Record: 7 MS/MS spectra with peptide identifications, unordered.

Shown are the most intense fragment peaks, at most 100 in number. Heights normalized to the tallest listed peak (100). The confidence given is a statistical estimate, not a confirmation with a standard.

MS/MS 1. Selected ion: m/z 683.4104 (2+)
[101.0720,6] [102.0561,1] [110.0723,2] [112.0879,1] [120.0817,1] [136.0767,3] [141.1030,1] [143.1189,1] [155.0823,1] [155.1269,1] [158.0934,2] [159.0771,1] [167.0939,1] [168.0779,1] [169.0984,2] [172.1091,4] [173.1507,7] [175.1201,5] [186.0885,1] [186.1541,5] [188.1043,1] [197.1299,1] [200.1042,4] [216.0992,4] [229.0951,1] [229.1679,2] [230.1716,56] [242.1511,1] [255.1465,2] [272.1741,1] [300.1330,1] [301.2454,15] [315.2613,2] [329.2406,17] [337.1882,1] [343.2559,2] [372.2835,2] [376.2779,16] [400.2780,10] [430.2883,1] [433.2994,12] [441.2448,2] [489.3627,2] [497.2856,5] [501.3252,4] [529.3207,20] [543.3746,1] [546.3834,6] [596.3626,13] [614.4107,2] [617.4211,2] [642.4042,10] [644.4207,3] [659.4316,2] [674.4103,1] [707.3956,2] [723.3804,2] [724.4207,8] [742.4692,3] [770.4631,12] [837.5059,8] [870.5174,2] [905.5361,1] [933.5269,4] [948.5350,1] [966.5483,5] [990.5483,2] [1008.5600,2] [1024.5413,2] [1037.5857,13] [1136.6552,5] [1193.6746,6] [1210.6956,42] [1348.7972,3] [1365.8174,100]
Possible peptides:
1) [TMT6plex]-VAELQYGK[TMT6plex] (99%)
Theoretical neutral mass: 1364.8069 Da
Precursor error: -0.5 ppm
Bond coverage: 7 of 7
Order not shown by the fragments: none
What each peak is: [(101.0720, "Q immonium"), (102.0561, "E immonium"), (136.0767, "Y immonium"), (230.1716, "cleaved tag"), (301.2454, "a1"), (329.2406, "b1"), (372.2835, "a2"), (376.2779, "y1"), (400.2780, "b2"), (433.2994, "y2"), (501.3252, "a3"), (529.3207, "b3"), (596.3626, "y3"), (614.4107, "a4"), (642.4042, "b4"), (674.4103, "parent-H2O(2+)"), (707.3956, "y4-NH3"), (724.4207, "y4"), (742.4692, "a5"), (770.4631, "b5"), (837.5059, "y5"), (905.5361, "a6"), (933.5269, "b6"), (948.5350, "y6-H2O"), (966.5483, "y6"), (990.5483, "b7"), (1037.5857, "y7"), (1365.8174, "parent")]

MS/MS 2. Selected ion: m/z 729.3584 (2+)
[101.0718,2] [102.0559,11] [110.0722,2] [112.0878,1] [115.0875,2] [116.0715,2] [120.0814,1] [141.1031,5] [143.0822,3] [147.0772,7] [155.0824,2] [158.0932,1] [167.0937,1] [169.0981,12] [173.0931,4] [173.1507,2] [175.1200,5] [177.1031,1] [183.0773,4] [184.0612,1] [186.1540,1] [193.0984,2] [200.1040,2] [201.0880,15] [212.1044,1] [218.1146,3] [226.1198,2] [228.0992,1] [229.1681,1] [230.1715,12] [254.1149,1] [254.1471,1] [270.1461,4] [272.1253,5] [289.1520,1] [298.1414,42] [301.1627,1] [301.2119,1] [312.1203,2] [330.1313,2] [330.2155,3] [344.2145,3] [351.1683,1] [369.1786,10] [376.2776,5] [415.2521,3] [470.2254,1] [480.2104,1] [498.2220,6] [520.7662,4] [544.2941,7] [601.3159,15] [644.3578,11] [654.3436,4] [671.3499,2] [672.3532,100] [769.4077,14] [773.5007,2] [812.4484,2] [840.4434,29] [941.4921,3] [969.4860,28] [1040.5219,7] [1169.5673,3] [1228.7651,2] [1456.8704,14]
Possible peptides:
1) [TMT6plex]-NAEGAPAEAEAAGA (99%)
Theoretical neutral mass: 1456.6997 Da
Precursor error: +1.8 ppm
Bond coverage: 12 of 13
Order not shown by the fragments: G13-A14
What each peak is: [(102.0559, "E immonium"), (115.0875, "internal AA-CO"), (141.1031, "internal AP-CO"), (143.0822, "internal AA"), (147.0772, "y2"), (169.0981, "internal AP"), (173.0931, "internal AE-CO"), (183.0773, "internal AE-H2O"), (200.1040, "y3-H2O"), (201.0880, "internal AE"), (218.1146, "y3"), (226.1198, "internal GAP"), (230.1715, "cleaved tag"), (254.1149, "internal AEA-H2O"), (272.1253, "internal AEA"), (289.1520, "y4"), (298.1414, "internal PAE"), (312.1203, "internal EAE-H2O"), (330.1313, "internal EAE"), (344.2145, "b1"), (369.1786, "internal APAE"), (415.2521, "b2"), (498.2220, "internal PAEAE"), (544.2941, "b3"), (601.3159, "b4"), (644.3578, "a5"), (654.3436, "b5-H2O"), (672.3532, "b5"), (769.4077, "b6"), (812.4484, "a7"), (840.4434, "b7"), (941.4921, "a8"), (969.4860, "b8"), (1040.5219, "b9"), (1169.5673, "b10")]

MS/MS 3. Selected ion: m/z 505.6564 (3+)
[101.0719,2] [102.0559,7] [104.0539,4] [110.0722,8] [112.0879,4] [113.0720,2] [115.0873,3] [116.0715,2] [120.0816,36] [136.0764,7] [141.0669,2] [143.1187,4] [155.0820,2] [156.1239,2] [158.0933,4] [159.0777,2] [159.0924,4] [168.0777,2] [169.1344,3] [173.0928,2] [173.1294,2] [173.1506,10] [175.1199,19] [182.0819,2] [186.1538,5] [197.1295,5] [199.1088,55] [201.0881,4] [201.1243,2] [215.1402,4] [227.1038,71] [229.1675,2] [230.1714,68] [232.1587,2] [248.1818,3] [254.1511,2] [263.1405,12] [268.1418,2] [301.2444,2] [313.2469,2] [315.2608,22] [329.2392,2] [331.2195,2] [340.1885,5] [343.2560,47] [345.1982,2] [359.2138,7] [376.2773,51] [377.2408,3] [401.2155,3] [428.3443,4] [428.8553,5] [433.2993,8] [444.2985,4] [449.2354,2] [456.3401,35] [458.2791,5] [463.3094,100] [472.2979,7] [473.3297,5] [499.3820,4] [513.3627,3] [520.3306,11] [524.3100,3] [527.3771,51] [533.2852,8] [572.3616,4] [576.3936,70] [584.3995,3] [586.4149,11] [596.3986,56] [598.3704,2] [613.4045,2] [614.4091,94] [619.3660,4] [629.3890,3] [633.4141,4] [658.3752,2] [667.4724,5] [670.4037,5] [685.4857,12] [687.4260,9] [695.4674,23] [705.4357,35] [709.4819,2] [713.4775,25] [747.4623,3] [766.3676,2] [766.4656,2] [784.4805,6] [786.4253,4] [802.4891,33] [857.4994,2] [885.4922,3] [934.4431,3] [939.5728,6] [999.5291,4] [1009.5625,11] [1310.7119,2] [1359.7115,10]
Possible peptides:
1) [TMT6plex]-IIASVPEISK[TMT6plex] (99%)
Theoretical neutral mass: 1513.9485 Da
Precursor error: -0.8 ppm
Bond coverage: 9 of 9
Order not shown by the fragments: none
What each peak is: [(102.0559, "E immonium"), (141.0669, "internal AS-H2O"), (159.0777, "internal AS"), (169.1344, "internal VP-CO"), (173.1294, "internal IS-CO"), (197.1295, "internal VP"), (199.1088, "internal PE-CO"), (201.1243, "internal IS"), (227.1038, "internal PE"), (230.1714, "cleaved tag"), (232.1587, "y2(2+)"), (315.2608, "a1"), (340.1885, "internal PEI"), (343.2560, "b1"), (376.2773, "y1"), (428.3443, "a2"), (456.3401, "b2"), (463.3094, "y2"), (499.3820, "a3"), (527.3771, "b3"), (576.3936, "y3"), (586.4149, "a4"), (596.3986, "b4-H2O"), (614.4091, "b4"), (685.4857, "a5"), (687.4260, "y4-H2O"), (695.4674, "b5-H2O"), (705.4357, "y4"), (713.4775, "b5"), (784.4805, "y5-H2O"), (802.4891, "y5"), (939.5728, "b7")]

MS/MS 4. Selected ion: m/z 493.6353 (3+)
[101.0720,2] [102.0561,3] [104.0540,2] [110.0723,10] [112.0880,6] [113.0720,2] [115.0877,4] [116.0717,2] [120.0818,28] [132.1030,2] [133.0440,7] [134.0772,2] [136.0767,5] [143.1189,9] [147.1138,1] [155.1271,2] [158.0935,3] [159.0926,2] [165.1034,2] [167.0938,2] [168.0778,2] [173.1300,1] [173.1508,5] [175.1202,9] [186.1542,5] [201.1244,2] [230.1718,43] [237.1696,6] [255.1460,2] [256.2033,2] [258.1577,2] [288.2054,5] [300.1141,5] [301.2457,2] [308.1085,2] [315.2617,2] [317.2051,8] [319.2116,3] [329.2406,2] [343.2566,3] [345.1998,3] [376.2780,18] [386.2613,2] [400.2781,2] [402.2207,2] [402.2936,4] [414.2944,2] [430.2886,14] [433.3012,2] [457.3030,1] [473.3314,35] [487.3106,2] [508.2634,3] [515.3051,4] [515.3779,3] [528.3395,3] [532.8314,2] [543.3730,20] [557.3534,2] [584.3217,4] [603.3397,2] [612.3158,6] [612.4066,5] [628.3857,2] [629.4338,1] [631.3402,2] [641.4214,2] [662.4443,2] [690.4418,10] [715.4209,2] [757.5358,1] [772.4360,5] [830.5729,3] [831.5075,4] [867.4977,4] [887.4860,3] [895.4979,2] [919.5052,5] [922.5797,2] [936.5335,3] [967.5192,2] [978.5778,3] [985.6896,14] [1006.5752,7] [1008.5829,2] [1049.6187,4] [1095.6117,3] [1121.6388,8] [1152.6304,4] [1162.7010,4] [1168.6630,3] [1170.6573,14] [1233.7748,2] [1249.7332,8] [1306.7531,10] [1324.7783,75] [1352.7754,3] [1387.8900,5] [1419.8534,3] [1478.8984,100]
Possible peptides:
1) [TMT6plex]-SILFC[Carbamidomethyl]RPK[TMT6plex] (99%)
Theoretical neutral mass: 1477.8845 Da
Precursor error: -0.3 ppm
Bond coverage: 7 of 7
Order not shown by the fragments: none
What each peak is: [(112.0880, "R-NH3 immonium"), (120.0818, "F immonium"), (133.0440, "C(cam) immonium"), (230.1718, "cleaved tag"), (237.1696, "y2(2+)"), (317.2051, "b1"), (376.2780, "y1"), (402.2936, "a2"), (430.2886, "b2"), (473.3314, "y2"), (515.3779, "a3"), (543.3730, "b3"), (612.4066, "y3-NH3"), (629.4338, "y3"), (662.4443, "a4"), (690.4418, "b4"), (772.4360, "y4-NH3"), (919.5052, "y5-NH3"), (936.5335, "y5"), (978.5778, "a6"), (1006.5752, "b6"), (1049.6187, "y6"), (1162.7010, "y7"), (1478.8984, "parent")]

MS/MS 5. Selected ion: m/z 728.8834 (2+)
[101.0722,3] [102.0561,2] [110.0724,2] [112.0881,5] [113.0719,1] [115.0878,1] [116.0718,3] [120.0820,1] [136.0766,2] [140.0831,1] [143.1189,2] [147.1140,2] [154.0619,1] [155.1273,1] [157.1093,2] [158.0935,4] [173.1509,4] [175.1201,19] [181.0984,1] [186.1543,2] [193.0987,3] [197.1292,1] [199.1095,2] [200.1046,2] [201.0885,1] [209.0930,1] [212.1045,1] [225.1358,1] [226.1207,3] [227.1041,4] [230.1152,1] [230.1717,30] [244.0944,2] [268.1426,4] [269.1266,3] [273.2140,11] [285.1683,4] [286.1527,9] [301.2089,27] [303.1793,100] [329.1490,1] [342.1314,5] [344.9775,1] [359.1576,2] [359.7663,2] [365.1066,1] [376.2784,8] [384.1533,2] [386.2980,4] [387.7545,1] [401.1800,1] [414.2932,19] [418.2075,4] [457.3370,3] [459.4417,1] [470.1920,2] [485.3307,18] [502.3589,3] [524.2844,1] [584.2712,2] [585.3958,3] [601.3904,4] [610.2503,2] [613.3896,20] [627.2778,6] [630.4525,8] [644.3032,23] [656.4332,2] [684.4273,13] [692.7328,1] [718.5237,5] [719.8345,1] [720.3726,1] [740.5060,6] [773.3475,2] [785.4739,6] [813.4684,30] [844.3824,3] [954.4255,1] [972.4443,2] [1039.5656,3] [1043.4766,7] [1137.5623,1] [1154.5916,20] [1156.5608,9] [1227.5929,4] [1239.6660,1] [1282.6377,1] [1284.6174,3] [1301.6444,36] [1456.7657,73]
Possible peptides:
1) [TMT6plex]-ALAQAEPEDQR (99%)
Theoretical neutral mass: 1455.7521 Da
Precursor error: +0.1 ppm
Bond coverage: 9 of 10
Order not shown by the fragments: P7-E8
What each peak is: [(101.0722, "Q immonium"), (102.0561, "E immonium"), (112.0881, "R-NH3 immonium"), (157.1093, "y1-H2O"), (158.0935, "y1-NH3"), (175.1201, "y1"), (199.1095, "internal EP-CO"), (200.1046, "internal AQ"), (201.0885, "internal AE"), (209.0930, "internal EP-H2O"), (227.1041, "internal EP"), (230.1717, "cleaved tag"), (244.0944, "internal DQ"), (273.2140, "a1"), (285.1683, "y2-H2O"), (286.1527, "y2-NH3"), (301.2089, "b1"), (303.1793, "y2"), (329.1490, "internal QAE"), (342.1314, "internal PED"), (386.2980, "a2"), (401.1800, "y3-NH3"), (414.2932, "b2"), (418.2075, "y3"), (457.3370, "a3"), (470.1920, "internal PEDQ"), (485.3307, "b3"), (585.3958, "a4"), (613.3896, "b4"), (627.2778, "y5-NH3"), (644.3032, "y5"), (656.4332, "a5"), (684.4273, "b5"), (720.3726, "parent-NH3(2+)"), (773.3475, "y6"), (785.4739, "a6"), (813.4684, "b6"), (844.3824, "y7"), (954.4255, "y8-H2O"), (972.4443, "y8"), (1039.5656, "b8"), (1043.4766, "y9"), (1137.5623, "b9-NH3"), (1154.5916, "b9"), (1156.5608, "y10"), (1456.7657, "parent")]

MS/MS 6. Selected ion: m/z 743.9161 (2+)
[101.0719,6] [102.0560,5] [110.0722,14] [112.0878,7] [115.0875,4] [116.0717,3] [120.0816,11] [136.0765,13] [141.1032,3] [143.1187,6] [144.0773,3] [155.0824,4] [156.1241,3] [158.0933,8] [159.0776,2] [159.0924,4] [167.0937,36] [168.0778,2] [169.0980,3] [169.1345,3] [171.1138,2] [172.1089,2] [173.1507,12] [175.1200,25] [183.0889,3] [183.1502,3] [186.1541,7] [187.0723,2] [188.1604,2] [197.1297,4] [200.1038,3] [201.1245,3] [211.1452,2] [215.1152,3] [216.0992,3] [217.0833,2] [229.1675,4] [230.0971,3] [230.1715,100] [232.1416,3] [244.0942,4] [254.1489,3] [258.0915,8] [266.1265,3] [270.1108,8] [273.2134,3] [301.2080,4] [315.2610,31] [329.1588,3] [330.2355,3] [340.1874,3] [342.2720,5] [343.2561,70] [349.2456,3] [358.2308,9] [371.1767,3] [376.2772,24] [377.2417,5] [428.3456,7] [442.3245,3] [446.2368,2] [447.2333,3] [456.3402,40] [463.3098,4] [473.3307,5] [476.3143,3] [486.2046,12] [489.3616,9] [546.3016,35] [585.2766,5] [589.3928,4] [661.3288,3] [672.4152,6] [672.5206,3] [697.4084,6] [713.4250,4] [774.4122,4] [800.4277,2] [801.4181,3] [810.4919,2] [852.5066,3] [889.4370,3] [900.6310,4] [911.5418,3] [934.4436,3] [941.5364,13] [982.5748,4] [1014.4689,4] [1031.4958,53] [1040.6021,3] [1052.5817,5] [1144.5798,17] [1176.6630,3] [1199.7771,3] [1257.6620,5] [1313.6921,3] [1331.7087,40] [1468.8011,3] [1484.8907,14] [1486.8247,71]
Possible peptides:
1) [TMT6plex]-IIPC[Carbamidomethyl]LDVTNGR (99%)
Theoretical neutral mass: 1485.8176 Da
Precursor error: +0.0 ppm
Bond coverage: 9 of 10
Order not shown by the fragments: T8-N9
What each peak is: [(112.0878, "R-NH3 immonium"), (158.0933, "y1-NH3"), (175.1200, "y1"), (215.1152, "y2-NH3"), (230.1715, "cleaved tag"), (232.1416, "y2"), (315.2610, "a1"), (329.1588, "y3-NH3"), (343.2561, "b1"), (371.1767, "internal IPC[Carbamidomethyl]"), (428.3456, "a2"), (447.2333, "y4"), (456.3402, "b2"), (486.2046, "internal PC[Carbamidomethyl]LD"), (546.3016, "y5"), (585.2766, "internal PC[Carbamidomethyl]LDV"), (661.3288, "y6"), (713.4250, "b4"), (774.4122, "y7"), (934.4436, "y8"), (941.5364, "b6"), (1014.4689, "y9-NH3"), (1031.4958, "y9"), (1040.6021, "b7"), (1144.5798, "y10"), (1486.8247, "parent")]

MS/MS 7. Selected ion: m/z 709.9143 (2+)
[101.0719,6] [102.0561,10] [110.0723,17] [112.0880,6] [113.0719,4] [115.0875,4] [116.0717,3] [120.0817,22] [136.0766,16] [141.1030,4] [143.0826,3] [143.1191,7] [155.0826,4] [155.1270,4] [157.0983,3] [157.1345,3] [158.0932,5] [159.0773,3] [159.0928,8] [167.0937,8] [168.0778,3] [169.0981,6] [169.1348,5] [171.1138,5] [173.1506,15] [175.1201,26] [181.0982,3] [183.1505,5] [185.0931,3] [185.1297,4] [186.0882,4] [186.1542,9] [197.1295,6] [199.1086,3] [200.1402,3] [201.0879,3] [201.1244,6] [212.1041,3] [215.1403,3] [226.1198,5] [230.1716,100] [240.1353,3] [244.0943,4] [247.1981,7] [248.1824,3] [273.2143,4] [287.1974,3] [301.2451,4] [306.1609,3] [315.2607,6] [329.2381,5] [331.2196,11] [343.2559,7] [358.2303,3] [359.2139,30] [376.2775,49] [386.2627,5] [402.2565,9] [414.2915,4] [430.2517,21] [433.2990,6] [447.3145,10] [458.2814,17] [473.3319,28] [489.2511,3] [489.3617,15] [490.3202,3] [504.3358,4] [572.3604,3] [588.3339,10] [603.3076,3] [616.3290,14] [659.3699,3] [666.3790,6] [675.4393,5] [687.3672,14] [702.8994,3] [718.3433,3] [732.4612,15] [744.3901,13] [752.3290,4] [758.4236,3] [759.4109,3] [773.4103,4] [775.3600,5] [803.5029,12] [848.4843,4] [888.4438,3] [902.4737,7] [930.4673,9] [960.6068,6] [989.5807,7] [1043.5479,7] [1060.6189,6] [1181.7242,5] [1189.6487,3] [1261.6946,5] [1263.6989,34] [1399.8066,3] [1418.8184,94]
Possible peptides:
1) [TMT6plex]-EAWAGWLK[TMT6plex] (99%)
Theoretical neutral mass: 1417.8124 Da
Precursor error: +1.2 ppm
Bond coverage: 7 of 7
Order not shown by the fragments: none
What each peak is: [(102.0561, "E immonium"), (159.0928, "W immonium"), (230.1716, "cleaved tag"), (331.2196, "a1"), (359.2139, "b1"), (376.2775, "y1"), (402.2565, "y5(2+)"), (430.2517, "b2"), (489.3617, "y2"), (588.3339, "a3"), (616.3290, "b3"), (659.3699, "a4"), (675.4393, "y3"), (687.3672, "b4"), (732.4612, "y4"), (744.3901, "b5"), (803.5029, "y5"), (902.4737, "a6"), (930.4673, "b6"), (989.5807, "y6"), (1043.5479, "b7"), (1060.6189, "y7"), (1418.8184, "parent")]

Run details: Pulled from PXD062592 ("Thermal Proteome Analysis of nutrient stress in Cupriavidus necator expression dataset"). Sample source (organism): Cupriavidus necator H16. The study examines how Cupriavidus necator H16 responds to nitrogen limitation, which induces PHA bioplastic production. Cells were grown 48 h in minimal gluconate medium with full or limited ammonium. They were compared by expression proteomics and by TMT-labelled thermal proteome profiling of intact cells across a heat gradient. Cells lysed in urea or heated over a 30–100 °C gradient then lysed; tryptic digestion, TMT-10plex labelling for thermal profiling; nano-LC C18, 300 min gradient; Q Exactive positive mode, top-12 DDA HCD; MaxQuant search. Digest: trypsin. Instrument of acquisition: Q Exactive. Fragment peaks have been charge-reduced to 1+ wherever their charge could be determined.